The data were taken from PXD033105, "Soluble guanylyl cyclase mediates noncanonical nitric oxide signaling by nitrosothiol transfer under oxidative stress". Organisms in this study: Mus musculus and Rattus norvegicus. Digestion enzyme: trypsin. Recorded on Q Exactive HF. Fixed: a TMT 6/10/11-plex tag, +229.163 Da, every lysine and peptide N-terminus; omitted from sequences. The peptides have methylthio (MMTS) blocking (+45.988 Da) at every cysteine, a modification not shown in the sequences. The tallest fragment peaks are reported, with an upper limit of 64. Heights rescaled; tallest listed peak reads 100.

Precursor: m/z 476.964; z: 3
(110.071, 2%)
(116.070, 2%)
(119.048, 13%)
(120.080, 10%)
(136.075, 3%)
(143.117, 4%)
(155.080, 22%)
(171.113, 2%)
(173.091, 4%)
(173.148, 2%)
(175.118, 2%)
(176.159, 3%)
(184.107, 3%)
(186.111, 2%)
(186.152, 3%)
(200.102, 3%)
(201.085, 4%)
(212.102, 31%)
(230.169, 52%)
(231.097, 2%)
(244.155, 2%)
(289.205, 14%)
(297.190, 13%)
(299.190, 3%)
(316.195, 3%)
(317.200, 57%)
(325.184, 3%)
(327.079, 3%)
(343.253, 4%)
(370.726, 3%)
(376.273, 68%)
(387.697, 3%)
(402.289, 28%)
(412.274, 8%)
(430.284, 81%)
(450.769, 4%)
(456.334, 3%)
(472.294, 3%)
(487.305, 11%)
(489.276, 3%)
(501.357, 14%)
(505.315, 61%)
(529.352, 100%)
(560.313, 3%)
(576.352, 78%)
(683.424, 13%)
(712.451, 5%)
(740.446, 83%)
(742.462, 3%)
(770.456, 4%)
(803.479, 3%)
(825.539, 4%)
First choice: SLVPGGIAEK [high]
Modifications: only the fixed ones; Formula: C59[13C]8H115N13[15N]2O18; Calculated monoisotopic mass: 1427.8754 Da; Backbone bonds with an ion: 9 of 9; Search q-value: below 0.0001; Residues whose order the peaks leave open: none
Peak identities: 376.273 y1 | 505.315 y2 | 576.352 y3 | 803.479 y6 | 450.769 y7++ | 317.200 b1 | 430.284 b2 | 529.352 b3 | 683.424 b5 | 740.446 b6 | 487.305 y2-H2O | 244.155 y2-H2O++ | 412.274 b2-H2O | 289.205 a1 | 402.289 a2 | 501.357 a3 | 712.451 a6 | 143.117 internal GI-CO | 155.080 internal PG | 171.113 internal GI | 173.091 internal AE-CO | 201.085 internal AE | 212.102 internal PGG | 325.184 internal PGGI | 230.169 tag ion